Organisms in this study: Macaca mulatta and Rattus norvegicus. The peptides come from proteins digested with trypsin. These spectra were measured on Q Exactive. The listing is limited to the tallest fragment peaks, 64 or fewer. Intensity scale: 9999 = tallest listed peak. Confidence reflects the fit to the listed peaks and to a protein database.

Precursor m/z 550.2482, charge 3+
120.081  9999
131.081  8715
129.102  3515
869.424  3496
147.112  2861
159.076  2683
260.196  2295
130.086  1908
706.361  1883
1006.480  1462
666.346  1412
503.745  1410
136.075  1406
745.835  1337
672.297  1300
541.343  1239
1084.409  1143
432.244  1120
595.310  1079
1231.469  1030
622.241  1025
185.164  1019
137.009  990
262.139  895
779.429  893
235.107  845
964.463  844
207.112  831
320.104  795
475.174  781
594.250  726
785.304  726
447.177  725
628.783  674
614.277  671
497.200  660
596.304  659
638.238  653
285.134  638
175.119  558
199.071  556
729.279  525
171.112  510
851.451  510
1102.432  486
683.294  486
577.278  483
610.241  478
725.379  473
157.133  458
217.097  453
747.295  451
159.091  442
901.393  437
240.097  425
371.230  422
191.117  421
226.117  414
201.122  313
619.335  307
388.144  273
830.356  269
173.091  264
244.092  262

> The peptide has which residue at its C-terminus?
Lysine (K).

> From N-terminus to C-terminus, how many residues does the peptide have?
The peptide is 14 residues long.

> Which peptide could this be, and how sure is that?
- SAFSCFHYSTEEIK 99%

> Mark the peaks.
120.081 is imm F | 131.081 is a2 | 129.102 is y1-H2O | 869.424 is y7 | 147.112 is y1 | 159.076 is b2 | 260.196 is y2 | 130.086 is y1-NH3 | 706.361 is y6 | 1006.480 is y8 | 503.745 is y8 2+ | 136.075 is imm Y | 745.835 is y12 2+ | 672.297 is y11 2+ | 235.107 is internal FS | 207.112 is internal FS-CO | 475.174 is internal SCFH | 628.783 is y10 2+ | 285.134 is internal FH | 577.278 is y9 2+ | 217.097 is internal FS-H2O | 371.230 is y3-H2O | 619.335 is y5 | 388.144 is internal CFH

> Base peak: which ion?
The ion observed at m/z 120.081 is imm F. It represents the immonium ion of phenylalanine.